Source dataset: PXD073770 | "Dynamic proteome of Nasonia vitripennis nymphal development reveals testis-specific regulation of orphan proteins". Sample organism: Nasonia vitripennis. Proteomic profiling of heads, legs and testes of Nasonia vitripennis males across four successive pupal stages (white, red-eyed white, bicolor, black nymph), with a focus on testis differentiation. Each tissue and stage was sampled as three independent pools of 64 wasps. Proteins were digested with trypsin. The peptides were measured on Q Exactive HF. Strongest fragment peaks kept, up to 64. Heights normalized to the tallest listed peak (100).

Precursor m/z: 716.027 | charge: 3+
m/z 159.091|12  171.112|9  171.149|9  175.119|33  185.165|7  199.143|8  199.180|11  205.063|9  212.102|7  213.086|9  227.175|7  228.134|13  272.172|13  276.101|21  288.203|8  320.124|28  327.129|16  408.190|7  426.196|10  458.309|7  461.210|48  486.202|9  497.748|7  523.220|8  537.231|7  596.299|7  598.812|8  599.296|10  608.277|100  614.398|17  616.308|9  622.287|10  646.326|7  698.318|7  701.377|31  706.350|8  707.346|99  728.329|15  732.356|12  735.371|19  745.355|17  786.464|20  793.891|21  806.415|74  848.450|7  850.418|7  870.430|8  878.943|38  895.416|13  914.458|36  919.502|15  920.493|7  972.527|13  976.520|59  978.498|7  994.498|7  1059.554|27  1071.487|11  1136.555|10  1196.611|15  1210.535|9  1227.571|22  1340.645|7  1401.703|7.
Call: GM(+15.99)ALNLEPDNVGIVVFGNDR
Reliability: almost certain
Modified residues: oxidation on M2 | Molecular formula: C92H148N26O31S | Observed mass: 2145.059 Da | Residues whose order the peaks leave open: G1-M2, L4-L6, P8-N10, G17-D19
Identified fragments: y5 at 608.277, y6 at 707.346, y7 at 806.415, y9 at 976.520, y4 at 461.210, y1 at 175.119, b12 at 1227.571, b3 at 276.101, b7 at 745.355, internal PDN at 327.129, b7-NH3 at 728.329, y8 at 919.502, internal LN at 228.134, b10 at 1071.487, internal PDNV at 426.196, internal GI at 171.112, internal VV-CO at 171.149, b6 at 616.308, internal PD at 213.086, b2 at 205.063, b12-NH3 at 1210.535, b5-NH3 at 486.202, internal VV at 199.143, y16-H2O++ at 870.430, y13 at 1401.703, b13 at 1340.645, b3-CH4SO at 212.102